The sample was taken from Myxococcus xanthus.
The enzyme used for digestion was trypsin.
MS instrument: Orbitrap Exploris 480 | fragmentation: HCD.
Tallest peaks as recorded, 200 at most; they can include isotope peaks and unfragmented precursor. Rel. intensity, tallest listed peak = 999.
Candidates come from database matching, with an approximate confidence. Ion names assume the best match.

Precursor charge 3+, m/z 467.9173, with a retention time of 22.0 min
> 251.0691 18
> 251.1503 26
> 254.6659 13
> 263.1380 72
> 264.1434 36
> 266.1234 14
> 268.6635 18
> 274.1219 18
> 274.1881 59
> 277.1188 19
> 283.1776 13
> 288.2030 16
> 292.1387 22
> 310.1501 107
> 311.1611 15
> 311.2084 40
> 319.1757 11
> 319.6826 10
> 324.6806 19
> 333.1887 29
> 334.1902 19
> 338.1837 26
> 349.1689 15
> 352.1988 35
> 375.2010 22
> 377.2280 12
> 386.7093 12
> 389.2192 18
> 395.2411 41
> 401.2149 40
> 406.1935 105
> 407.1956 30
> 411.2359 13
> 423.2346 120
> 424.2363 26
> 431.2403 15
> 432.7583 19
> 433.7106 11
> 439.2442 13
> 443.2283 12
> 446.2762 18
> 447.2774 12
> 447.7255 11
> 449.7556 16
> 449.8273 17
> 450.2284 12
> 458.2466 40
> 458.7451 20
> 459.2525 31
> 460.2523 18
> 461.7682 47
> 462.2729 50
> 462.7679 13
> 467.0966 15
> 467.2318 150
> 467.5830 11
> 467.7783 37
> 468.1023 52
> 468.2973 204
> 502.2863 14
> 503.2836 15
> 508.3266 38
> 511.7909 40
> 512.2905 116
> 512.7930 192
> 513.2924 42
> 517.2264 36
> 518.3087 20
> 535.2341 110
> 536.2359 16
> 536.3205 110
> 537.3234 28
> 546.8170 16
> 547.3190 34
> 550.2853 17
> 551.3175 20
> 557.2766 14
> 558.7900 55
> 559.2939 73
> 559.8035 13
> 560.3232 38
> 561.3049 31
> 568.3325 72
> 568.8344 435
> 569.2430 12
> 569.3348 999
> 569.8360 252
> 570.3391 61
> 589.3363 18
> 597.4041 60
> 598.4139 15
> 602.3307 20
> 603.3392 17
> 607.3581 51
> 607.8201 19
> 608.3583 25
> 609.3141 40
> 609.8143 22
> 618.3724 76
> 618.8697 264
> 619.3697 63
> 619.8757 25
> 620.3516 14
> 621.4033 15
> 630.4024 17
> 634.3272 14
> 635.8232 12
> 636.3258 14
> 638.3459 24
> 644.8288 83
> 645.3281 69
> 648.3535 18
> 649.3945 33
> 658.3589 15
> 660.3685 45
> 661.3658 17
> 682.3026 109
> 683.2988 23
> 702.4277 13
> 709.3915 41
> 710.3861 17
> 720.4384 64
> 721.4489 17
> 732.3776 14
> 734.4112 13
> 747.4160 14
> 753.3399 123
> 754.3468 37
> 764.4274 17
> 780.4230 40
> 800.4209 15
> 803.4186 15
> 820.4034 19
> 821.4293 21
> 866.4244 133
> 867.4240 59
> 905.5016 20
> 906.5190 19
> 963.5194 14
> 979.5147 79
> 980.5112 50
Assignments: 349.17: y3 | 406.19: y4 | 535.23: y5 | 682.30: y6 | 753.34: y7 | 866.42: y8 | 433.71: y8++ | 979.51: y9 | 558.79: y10++ | 609.31: y11++ | 644.83: y12++ | 423.23: b4 | 536.32: b5 | 268.66: b5++ | 649.39: b6 | 720.44: b7 | 517.23: y5-H2O | 635.82: y12-H2O++ | 636.33: y12-NH3++ | 518.31: b5-H2O | 702.43: b7-H2O | 395.24: a4 | 508.33: a5 | 621.40: a6 | 292.14: int(ATH-H2O) | 310.15: int(ATH) | 352.20: int(THI) | 407.20: y4 13C | 424.24: b4 13C | 536.24: y5 13C | 537.32: b5 13C | 559.29: y10++ 13C | 609.81: y11++ 13C | 645.33: y12++ 13C | 754.35: y7 13C | 867.42: y8 13C | 980.51: y9 13C
Sequence: IATHILAFEGDSK
Match confidence: near certain, 99%
Modifications: none | Formula: C63H100N16O20